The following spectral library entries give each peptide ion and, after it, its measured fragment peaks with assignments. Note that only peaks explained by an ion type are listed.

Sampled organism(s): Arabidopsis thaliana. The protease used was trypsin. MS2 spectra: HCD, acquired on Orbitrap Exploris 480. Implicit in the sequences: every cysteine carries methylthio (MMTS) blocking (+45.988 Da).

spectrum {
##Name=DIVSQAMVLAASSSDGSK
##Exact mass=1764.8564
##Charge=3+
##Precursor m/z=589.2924
n  mz  rel. int.  ion
1  129.1026  245  y1-H2O+
2  147.1132  87  y1+
3  157.1346  60  LA-CO internal
4  185.1291  51  LA internal
5  200.1042  44  QA internal
6  201.1241  1000  a2+
7  216.0992  91  SQ internal
8  229.1191  386  b2+
9  287.1364  177  SQA internal
10  291.1678  159  y3+
11  315.1683  64  VSQ internal
12  328.1881  67  b3+
13  386.2043  80  VSQA internal
14  406.1935  57  y4+
15  418.1782  50  SQAM internal
16  493.2261  99  y5+
17  580.2602  171  y6+
18  614.3156  169  b6+
19  649.2833  59  y7-H2O+
20  667.2905  393  y7+
21  720.3192  88  y8-H2O+
22  738.3283  458  y8+
23  745.3563  81  b7+
24  791.3553  64  y9-H2O+
25  809.3650  460  y9+
26  922.4484  294  y10+
27  1021.5250  122  y11+
}
Estimated probability: 99%

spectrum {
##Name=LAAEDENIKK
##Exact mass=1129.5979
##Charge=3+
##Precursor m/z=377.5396
n  mz  rel. int.  ion
1  129.1026  647  y1-H2O+
2  130.0866  301  y1-NH3+
3  143.0819  516  AA internal
4  147.1133  462  y1+
5  157.1340  915  a2+
6  173.0926  815  AE-CO internal
7  185.1291  471  b2+
8  200.1402  54  NI-CO internal
9  201.0877  389  AE internal
10  217.0827  62  ED-CO internal
11  227.0674  123  ED-H2O internal
12  228.1357  40  NI internal
13  242.1873  53  IK internal
14  244.0936  73  EN internal
15  245.0777  162  ED internal
16  257.1978  119  y2-H2O+
17  258.1827  30  y2-NH3+
18  272.1251  34  AAE internal
19  275.2084  450  y2+
20  307.1879  68  y5-H2O++
21  316.1139  122  AED internal
22  316.1933  54  y5++
23  359.1212  229  DEN internal
24  373.7065  96  y6++
25  388.2934  139  y3+
26  429.2230  446  y7-H2O++
27  438.2280  180  y7++
28  464.7407  48  y8-H2O++
29  472.2051  44  DENI internal
30  473.7471  403  y8++
31  488.1631  83  EDEN internal
32  502.3368  142  y4+
33  509.2644  203  y9++
34  613.3702  65  y5-H2O+
35  614.3587  24  y5-NH3+
36  631.3789  305  y5+
37  728.3994  59  y6-H2O+
38  729.3809  51  y6-NH3+
39  746.4063  1000  y6+
40  857.4398  197  y7-H2O+
41  875.4489  616  y7+
42  946.4872  126  y8+
}
Estimated probability: 99%

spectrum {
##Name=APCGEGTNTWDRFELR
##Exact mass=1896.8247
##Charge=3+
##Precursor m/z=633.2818
n  mz  rel. int.  ion
1  120.0810  26  F immonium
2  141.1026  276  a2+
3  158.0930  15  y1-NH3+
4  159.0768  15  GT internal
5  169.0977  166  b2+
6  175.1195  116  y1+
7  187.0725  11  GE internal
8  207.0265  14  CG internal
9  219.0626  179  PC-CO internal
10  247.0577  69  PC internal
11  271.1781  16  y2-NH3+
12  288.2039  221  y2+
13  304.0794  28  PCG internal
14  318.0957  19  b3+
15  360.7120  71  y5++
16  375.1167  14  b4+
17  433.1232  28  PCGE internal
18  433.2231  11  RFE internal
19  511.2642  10  y7++
20  564.3157  24  y4+
21  609.6044  198  y15+++
22  618.8115  23  y9++
23  619.3104  24  y9++ isotope
24  669.3334  38  y10++
25  689.3380  14  y11-NH3++
26  697.8454  274  y11++
27  703.3907  13  y5-NH3+
28  720.4190  59  y5+
29  753.3633  21  y12-H2O++
30  762.3666  68  y12++
31  762.8698  89  y12++ isotope
32  781.8735  29  y13-H2O++
33  782.3619  11  y13-NH3++
34  790.8780  569  y13++
35  818.4245  39  y6-NH3+
36  856.3708  49  y14-H2O++
37  865.3766  1000  y14++
38  905.3893  18  y15-NH3++
39  913.9031  70  y15++
40  914.4050  86  y15++ isotope
41  1004.5012  35  y7-NH3+
42  1105.5396  12  y8-NH3+
43  1219.5955  17  y9-NH3+
44  1377.6519  17  y11-NH3+
}
Estimated probability: 99%

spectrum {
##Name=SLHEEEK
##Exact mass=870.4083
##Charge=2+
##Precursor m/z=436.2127
n  mz  rel. int.  ion
1  129.1026  469  y1-H2O+
2  130.0865  201  y1-NH3+
3  147.1132  226  y1+
4  173.1290  1000  a2+
5  201.1240  109  b2+
6  249.0983  47  HE-H2O internal
7  251.1509  29  LH internal
8  258.1459  223  y2-H2O+
9  267.1096  231  HE internal
10  276.1558  151  y2+
11  320.1729  111  b3-H2O+
12  336.1543  938  y5++
13  338.1843  222  b3+
14  378.1413  123  HEE-H2O internal
15  387.1869  53  y3-H2O+
16  392.6964  178  y6++
17  396.1529  139  HEE internal
18  405.1980  77  y3+
19  427.2042  49  precursor-H2O++
20  467.2242  97  b4+
21  516.2284  84  y4-H2O+
22  525.1944  155  HEEE internal
23  534.2418  260  y4+
24  568.2741  29  a5+
25  596.2656  107  b5+
26  653.2867  77  y5-H2O+
27  671.3010  615  y5+
28  725.3084  78  b6+
}
Estimated probability: 99%